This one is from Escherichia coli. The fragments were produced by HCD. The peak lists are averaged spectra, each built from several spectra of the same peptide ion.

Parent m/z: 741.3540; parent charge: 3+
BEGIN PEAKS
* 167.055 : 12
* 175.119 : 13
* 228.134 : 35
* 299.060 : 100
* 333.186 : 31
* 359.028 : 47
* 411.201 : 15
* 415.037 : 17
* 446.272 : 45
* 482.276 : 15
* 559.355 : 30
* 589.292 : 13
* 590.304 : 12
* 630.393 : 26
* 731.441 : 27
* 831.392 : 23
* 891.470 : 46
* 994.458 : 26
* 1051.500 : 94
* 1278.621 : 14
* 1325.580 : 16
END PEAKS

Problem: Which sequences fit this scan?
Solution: INNAGAANAM(+15.99)NLC(+57.02)C(+57.02)TALLASR (confident, 99%)

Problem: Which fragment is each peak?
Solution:
175.119: y1
228.134: b2
333.186: y3
446.272: y4
559.355: y5
630.393: y6
731.441: y7
891.470: y8
994.458: b11-CH4SO
1051.500: y9
1278.621: y11